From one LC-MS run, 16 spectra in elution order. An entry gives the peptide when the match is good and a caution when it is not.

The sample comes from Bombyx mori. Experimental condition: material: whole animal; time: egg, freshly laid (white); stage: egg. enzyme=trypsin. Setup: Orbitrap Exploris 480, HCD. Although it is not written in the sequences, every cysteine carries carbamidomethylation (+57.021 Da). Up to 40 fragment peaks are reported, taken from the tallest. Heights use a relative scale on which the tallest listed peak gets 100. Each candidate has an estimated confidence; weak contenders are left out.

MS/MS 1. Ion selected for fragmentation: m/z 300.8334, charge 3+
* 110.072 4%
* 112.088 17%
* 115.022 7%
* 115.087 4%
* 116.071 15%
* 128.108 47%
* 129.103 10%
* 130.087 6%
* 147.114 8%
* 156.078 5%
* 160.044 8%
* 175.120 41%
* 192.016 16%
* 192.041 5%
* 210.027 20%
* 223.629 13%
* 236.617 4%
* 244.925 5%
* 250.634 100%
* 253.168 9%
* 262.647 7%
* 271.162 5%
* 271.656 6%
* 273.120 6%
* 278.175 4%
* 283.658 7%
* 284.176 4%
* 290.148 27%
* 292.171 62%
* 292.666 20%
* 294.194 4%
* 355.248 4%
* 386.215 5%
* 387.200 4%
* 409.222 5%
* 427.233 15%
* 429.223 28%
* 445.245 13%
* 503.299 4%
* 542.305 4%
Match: unidentified

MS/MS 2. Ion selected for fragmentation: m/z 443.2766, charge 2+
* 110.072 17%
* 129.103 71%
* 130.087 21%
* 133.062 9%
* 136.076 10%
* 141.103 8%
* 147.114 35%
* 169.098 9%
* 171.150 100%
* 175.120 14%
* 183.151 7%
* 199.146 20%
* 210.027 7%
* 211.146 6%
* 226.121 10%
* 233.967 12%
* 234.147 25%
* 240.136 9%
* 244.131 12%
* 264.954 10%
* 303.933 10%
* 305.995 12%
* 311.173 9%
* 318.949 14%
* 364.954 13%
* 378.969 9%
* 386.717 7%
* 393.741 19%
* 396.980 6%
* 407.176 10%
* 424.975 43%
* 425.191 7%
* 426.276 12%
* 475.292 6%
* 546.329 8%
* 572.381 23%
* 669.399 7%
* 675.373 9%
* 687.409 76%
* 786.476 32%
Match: VVDKPISK
Confidence in the match: 0.90
What each peak is:
mz,ion
129.103,y1-H2O
130.087,y1-NH3
147.114,y1
171.150,a2
183.151,internal-PI-CO
199.146,b2
211.146,internal-PI
234.147,y2
244.131,internal-DK
393.741,y7^2
426.276,y4-H2O
572.381,y5
669.399,y6-H2O
687.409,y6
786.476,y7

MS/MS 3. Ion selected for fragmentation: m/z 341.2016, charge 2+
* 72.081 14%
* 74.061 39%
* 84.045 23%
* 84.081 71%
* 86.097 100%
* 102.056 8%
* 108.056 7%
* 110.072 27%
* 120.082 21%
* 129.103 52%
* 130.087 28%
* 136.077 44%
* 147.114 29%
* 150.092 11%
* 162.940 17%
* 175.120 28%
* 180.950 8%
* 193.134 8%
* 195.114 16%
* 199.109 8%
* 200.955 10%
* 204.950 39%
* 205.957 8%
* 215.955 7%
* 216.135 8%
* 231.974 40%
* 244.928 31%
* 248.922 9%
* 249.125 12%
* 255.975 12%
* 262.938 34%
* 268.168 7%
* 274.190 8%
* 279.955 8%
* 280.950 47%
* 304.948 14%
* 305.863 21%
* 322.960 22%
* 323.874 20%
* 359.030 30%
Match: unknown

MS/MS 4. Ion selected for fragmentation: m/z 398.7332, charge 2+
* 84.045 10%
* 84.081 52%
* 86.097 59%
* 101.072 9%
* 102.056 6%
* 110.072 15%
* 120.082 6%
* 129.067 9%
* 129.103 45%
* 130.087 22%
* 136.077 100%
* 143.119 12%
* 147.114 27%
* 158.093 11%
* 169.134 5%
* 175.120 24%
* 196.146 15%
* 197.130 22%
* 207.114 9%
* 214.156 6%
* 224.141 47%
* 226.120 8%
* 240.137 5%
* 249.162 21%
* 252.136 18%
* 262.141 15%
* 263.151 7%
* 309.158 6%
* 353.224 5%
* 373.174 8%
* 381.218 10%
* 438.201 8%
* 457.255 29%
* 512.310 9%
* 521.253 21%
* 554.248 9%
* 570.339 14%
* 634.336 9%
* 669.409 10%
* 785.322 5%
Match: no peptide assigned

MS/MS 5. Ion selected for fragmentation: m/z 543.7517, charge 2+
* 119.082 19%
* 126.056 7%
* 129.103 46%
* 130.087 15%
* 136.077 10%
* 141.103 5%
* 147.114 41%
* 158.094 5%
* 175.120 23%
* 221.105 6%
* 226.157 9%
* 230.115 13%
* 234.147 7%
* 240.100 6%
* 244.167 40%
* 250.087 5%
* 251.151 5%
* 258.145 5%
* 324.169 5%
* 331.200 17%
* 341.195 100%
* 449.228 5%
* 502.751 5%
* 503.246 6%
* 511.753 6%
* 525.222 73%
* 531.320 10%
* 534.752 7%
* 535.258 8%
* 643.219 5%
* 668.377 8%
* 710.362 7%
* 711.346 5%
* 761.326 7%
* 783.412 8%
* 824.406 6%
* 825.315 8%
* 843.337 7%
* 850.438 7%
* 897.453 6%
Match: none found

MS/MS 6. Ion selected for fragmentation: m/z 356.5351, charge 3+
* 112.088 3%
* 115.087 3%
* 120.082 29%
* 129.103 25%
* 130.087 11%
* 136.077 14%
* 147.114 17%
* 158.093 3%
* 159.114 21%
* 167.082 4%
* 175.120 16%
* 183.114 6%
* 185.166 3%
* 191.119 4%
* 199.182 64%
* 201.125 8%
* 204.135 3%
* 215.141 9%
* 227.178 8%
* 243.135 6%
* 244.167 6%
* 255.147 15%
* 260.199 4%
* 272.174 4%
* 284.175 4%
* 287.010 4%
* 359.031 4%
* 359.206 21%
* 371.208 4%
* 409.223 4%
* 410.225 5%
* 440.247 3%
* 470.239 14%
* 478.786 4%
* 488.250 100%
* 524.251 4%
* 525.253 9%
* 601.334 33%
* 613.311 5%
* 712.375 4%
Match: LLEVNSQHK
Confidence in the match: 0.75
Not ruled out: something unlisted (prob. 0.25)
What each peak is:
mz,ion
129.103,y1-H2O
130.087,y1-NH3
147.114,y1
199.182,a2
227.178,b2
284.175,y2
613.311,y5
712.375,y6

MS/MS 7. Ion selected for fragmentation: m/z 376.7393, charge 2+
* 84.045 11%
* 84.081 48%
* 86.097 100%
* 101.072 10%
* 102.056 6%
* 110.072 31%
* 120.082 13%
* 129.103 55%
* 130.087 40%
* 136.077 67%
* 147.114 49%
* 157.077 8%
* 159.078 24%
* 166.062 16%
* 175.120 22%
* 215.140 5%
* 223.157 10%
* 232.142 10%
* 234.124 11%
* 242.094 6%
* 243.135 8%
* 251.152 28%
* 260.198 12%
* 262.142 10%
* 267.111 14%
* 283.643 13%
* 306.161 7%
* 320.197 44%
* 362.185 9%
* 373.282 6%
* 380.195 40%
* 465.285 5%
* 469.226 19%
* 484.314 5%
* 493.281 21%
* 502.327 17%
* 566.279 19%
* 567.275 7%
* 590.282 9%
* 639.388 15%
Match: not identified

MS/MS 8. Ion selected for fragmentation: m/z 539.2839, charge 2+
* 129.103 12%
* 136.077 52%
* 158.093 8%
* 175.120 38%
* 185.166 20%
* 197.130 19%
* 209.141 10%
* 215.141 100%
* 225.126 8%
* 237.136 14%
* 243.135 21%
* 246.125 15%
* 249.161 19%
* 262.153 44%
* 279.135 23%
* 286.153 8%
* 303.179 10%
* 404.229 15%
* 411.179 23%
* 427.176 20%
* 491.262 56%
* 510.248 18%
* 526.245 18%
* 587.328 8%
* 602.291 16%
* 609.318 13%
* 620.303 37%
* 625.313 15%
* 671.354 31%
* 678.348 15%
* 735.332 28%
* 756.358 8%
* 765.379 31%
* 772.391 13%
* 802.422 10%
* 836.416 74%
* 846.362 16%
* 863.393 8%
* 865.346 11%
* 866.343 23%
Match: no confident match
Some peaks fit a peptide that may have been co-isolated: SWHVVM[Oxidation]QDESTQR, 3+, precursor 540.25. Ions: y1 175.120, y2 303.179, y3 404.229, b3 411.179, b4 510.248, b5 609.318, y5 620.303, y6 735.332

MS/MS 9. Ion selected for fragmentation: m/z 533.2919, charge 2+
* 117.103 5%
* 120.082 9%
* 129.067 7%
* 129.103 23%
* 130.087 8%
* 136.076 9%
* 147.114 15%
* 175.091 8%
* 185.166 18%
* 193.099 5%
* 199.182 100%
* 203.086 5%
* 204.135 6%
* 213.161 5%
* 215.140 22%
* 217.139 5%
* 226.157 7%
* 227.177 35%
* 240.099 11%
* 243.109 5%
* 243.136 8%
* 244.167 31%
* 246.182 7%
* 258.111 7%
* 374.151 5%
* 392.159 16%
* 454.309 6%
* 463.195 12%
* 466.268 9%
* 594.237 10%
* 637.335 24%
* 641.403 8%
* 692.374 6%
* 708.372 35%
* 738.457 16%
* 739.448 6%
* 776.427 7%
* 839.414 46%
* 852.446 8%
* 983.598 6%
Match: LLMEERFK
Confidence in the match: 0.35
Not ruled out: something unlisted (prob. 0.65)
What each peak is:
mz,ion
120.082,F immonium
129.103,y1-H2O
130.087,y1-NH3
147.114,y1
199.182,a2
227.177,b2
708.372,y5
839.414,y6

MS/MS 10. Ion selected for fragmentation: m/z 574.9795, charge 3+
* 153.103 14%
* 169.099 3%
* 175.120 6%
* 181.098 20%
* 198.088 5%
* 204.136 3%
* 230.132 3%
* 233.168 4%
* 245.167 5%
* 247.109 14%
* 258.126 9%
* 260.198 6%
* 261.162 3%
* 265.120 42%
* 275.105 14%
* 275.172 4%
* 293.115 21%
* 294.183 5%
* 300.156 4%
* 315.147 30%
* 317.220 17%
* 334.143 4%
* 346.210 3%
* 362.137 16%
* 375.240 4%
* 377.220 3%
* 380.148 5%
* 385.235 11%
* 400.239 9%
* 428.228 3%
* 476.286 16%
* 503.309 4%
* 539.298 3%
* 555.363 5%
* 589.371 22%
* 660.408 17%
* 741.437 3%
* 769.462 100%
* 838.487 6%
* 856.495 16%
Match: not identified

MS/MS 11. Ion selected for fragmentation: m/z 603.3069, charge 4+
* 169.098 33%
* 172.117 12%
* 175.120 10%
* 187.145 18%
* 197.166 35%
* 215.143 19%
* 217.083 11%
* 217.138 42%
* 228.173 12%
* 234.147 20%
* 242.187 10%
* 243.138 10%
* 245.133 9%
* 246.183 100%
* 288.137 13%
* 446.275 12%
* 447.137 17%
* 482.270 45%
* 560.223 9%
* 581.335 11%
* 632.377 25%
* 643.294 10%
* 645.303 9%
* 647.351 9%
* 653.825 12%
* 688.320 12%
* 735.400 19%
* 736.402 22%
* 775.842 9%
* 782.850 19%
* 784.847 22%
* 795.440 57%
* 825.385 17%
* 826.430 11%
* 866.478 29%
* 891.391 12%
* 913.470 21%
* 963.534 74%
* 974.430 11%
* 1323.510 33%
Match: unassigned

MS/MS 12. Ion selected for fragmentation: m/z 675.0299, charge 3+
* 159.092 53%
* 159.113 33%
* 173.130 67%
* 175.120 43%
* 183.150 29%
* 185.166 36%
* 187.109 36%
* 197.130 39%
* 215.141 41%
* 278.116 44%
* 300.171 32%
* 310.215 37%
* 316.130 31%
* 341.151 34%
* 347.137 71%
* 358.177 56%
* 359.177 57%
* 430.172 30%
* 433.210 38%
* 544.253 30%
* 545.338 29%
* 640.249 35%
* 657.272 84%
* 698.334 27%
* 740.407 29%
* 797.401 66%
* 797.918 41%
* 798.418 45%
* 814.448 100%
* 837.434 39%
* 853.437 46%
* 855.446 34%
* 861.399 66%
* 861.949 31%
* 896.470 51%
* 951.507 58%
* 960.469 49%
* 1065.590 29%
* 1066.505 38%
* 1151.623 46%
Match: no peptide assigned

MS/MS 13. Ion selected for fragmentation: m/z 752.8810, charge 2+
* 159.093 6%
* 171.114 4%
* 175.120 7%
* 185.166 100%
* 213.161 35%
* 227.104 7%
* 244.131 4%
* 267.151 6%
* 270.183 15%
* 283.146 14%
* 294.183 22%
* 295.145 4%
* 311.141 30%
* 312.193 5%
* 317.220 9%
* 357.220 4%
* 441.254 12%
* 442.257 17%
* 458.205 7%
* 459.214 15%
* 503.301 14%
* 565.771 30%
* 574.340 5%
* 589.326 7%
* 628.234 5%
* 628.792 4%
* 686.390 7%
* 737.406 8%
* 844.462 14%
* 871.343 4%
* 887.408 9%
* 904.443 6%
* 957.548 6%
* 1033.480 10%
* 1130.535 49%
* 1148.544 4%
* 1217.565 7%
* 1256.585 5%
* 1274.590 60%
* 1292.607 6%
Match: unidentified

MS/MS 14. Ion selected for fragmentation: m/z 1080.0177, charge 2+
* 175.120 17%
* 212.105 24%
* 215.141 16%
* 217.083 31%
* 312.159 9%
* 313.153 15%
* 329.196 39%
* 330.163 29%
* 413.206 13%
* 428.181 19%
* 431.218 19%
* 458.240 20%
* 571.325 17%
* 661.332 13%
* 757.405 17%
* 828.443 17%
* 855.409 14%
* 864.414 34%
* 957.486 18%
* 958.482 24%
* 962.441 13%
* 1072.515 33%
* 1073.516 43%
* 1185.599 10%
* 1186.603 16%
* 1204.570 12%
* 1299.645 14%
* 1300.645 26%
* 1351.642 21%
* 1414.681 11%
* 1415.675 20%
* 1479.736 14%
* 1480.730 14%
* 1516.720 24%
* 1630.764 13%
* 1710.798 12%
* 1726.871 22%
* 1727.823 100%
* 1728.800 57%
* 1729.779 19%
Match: no peptide assigned

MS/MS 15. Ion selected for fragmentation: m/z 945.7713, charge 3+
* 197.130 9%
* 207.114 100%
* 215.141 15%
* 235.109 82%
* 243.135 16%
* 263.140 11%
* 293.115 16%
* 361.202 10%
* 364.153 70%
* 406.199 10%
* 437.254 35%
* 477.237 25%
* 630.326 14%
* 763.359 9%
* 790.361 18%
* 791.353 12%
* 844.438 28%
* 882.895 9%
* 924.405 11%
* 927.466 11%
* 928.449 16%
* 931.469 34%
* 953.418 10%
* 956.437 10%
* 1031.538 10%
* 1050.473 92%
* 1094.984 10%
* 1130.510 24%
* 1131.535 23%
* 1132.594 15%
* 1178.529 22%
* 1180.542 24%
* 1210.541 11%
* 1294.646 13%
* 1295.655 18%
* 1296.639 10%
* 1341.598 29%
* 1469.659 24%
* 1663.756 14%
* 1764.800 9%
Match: no confident match

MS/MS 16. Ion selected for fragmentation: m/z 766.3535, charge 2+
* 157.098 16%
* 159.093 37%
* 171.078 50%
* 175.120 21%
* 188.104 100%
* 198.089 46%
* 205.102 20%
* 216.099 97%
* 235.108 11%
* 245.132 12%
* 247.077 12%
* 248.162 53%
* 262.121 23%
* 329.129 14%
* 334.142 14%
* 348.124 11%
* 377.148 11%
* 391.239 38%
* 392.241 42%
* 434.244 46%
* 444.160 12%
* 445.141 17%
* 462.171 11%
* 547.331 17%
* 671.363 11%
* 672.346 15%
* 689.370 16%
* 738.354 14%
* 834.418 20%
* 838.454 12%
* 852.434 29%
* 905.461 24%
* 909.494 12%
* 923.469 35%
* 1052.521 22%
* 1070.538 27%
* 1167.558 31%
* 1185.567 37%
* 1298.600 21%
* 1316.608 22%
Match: not identified